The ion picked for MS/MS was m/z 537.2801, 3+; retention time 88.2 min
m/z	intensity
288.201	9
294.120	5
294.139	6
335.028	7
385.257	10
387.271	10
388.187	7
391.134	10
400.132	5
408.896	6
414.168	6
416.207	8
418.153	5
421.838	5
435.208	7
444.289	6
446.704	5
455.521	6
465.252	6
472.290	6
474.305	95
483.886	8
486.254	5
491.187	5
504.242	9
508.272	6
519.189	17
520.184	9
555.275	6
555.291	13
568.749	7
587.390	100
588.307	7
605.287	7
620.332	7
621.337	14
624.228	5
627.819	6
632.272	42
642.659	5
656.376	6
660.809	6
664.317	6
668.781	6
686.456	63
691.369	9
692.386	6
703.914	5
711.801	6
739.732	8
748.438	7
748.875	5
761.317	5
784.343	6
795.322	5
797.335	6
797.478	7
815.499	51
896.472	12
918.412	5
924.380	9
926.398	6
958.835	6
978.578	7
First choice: TDC(pam)QIYEVLSVIR
Estimated confidence: 99%
PTMs: propionamide on C3 | Calculated monoisotopic mass: 1608.8181 Da | Mass error: +0.2 ppm | Explained intensity: 54% | Source protein: Dihydropyrimidinase-related protein 2 (DPYSL2, Q16555) | Location: 177-189 | Taxon: Homo sapiens | Peptide ends: one end was not made by the enzyme
Fragment ions: 288.20 [y2+], 387.27 [y3+], 391.13 [b3+], 474.31 [y4+], 519.19 [b4+], 587.39 [y5+], 632.27 [b5+], 686.46 [y6+], 815.50 [y7+], 924.38 [b7+], 978.58 [y8+]

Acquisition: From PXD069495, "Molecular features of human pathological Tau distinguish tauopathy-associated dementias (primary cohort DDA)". This sample is of Homo sapiens origin. Sample details: material: cerebral cortex; clinical group: chronic traumatic encephalopathy; extract: sarkosyl-insoluble fraction. Enzymatic digestion was performed using trypsin. Tandem mass spectra were obtained on timsTOF Pro.